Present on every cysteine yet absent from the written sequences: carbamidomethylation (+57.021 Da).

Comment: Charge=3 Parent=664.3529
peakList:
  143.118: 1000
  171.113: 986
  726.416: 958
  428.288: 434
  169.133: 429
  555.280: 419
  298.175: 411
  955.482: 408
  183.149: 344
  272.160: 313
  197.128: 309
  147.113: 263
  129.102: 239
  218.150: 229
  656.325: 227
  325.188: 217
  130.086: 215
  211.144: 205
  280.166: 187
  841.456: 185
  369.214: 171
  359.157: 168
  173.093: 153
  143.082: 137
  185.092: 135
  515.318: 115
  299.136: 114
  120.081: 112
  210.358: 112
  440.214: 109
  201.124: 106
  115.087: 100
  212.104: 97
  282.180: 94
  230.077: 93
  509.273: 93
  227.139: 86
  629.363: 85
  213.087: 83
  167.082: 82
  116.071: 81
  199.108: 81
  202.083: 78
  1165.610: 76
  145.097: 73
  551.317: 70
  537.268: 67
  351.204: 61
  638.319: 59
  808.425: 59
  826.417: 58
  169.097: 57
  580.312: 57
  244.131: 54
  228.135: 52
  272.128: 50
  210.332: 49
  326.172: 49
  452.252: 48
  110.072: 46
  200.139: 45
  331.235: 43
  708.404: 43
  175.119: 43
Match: AVTPVTAADPLNDPNSPLAK
Probability: 99%
Elemental formula: C87H143N23O30
Mass error: -0.1 ppm
Explained intensity: 89%
Bonds covered: 11 of 19
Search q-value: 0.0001
Measured neutral mass: 1990.037 Da
Order not fixed by the main ion series: A1-V2, V5-L11, N12-D13
Ion assignments:
* 143.118 = a2+
* 171.113 = b2+
* 726.416 = y7+
* 428.288 = y4+
* 169.133 = internal PV-CO
* 555.280 = internal PVTAAD
* 298.175 = internal VTP
* 955.482 = y9+
* 183.149 = internal PL-CO
* 272.160 = b3+
* 197.128 = internal PV
* 147.113 = y1+
* 129.102 = y1-H2O+
* 218.150 = y2+
* 325.188 = internal PLN
* 130.086 = y1-NH3+
* 211.144 = internal PL
* 280.166 = internal VTP-H2O
* 369.214 = b4+
* 359.157 = internal TAAD
* 173.093 = internal TA
* 143.082 = internal AA
* 185.092 = internal SP
* 515.318 = y5+
* 299.136 = internal PNS
* 440.214 = internal DPLN
* 201.124 = y2-NH3+
* 115.087 = internal AA-CO
* 212.104 = internal PN
* 282.180 = internal PLA
* 230.077 = internal ND
* 509.273 = internal PNSPL
* 629.363 = y6+
* 213.087 = internal DP
* 167.082 = internal SP-H2O
* 199.108 = internal TP
* 202.083 = internal NS
* 145.097 = internal TA-CO
* 551.317 = b6-H2O+
* 537.268 = internal PLNDP
* 351.204 = b4-H2O+
* 808.425 = b9-H2O+
* 580.312 = internal PNSPLA
* 244.131 = internal TAA
* 228.135 = internal LN
* 326.172 = internal DPL
* 200.139 = y2-H2O+
* 331.235 = y3+
* 708.404 = y7-H2O+

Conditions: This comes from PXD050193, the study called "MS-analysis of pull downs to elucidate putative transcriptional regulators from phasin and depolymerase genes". Origin (species): Cupriavidus necator H16. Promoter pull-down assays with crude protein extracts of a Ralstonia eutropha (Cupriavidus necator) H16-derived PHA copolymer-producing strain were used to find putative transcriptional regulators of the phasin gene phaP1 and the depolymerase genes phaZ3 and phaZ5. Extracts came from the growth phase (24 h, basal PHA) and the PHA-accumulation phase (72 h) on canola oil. Proteins were cut into peptides with trypsin. Mass spectrometer: Q Exactive HF. The software merged each recognised isotope cluster into one peak at charge 1.